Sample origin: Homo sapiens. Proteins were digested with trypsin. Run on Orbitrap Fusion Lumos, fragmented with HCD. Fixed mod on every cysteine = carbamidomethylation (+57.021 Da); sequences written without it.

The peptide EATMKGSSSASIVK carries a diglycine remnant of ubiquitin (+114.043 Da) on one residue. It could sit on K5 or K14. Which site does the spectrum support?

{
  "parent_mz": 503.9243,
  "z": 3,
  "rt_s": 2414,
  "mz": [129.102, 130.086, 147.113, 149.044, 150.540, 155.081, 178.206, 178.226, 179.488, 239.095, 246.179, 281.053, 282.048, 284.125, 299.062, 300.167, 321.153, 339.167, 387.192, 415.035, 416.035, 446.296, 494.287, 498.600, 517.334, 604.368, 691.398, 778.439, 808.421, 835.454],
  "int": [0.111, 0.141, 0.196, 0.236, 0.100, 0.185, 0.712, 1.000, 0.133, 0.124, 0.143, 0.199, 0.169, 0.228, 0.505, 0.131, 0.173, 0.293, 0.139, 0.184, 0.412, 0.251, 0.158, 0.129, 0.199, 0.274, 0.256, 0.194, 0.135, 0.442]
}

The location is K5: EATMK[+114.0429]GSSSASIVK. On the basis of y6 at 604.368, y7 at 691.398 and y9 at 835.454, the site that fits is K5, not K14.

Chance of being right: 99%
Fragment assignments: [(129.102, "y1-H2O"), (130.086, "y1-NH3"), (147.113, "y1"), (246.179, "y2"), (284.125, "b3-H2O"), (446.296, "y4"), (517.334, "y5"), (604.368, "y6"), (691.398, "y7"), (778.439, "y8"), (835.454, "y9")]